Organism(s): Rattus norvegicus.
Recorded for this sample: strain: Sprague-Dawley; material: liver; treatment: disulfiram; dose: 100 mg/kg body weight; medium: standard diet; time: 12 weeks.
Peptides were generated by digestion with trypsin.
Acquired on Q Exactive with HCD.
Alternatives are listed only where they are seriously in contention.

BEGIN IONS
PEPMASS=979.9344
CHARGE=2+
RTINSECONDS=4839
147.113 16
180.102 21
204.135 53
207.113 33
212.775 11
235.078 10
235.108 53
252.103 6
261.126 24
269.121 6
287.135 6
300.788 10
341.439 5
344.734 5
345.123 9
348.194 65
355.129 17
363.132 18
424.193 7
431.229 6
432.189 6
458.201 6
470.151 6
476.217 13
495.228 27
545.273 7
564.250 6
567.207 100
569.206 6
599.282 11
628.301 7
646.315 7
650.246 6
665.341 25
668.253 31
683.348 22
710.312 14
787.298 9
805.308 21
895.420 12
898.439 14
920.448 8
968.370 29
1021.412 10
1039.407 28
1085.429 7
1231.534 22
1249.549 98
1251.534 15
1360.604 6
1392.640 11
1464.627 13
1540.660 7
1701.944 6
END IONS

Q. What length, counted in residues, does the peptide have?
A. Length: 17 residues.

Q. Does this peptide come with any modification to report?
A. Yep: oxidation on M4 and trioxidation on C15.

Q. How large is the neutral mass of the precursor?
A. A neutral mass of 1957.854 Da follows from (m/z − 1.00728) × 2.

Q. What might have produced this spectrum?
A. AYLM(ox)SQPLAYHTPDC(triox)GK
Certainty: 0.90
Alternative assignments: n/a

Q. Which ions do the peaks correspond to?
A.
567.207: y5+
1249.549: y11+
348.194: b3+
235.108: b2+
204.135: y2+
207.113: a2+
668.253: y6+
968.370: y8+
1039.407: y9+
495.228: b4+
261.126: int(LM(ox))
683.348: int(PLAYHT)
1231.534: y11-H2O+
805.308: y7+
363.132: int(M(ox)SQ)
355.129: y3+
147.113: y1+
710.312: b6+
476.217: int(LM(ox)SQ)
1464.627: y13+
1392.640: b12+
1021.412: y9-H2O+
787.298: y7-H2O+
345.123: int(M(ox)SQ-H2O)
920.448: b8+
646.315: b11++
1360.604: y12-NH3+
431.229: b4-CH4SO+
650.246: y6-H2O+
564.250: b5-H2O+
470.151: y4+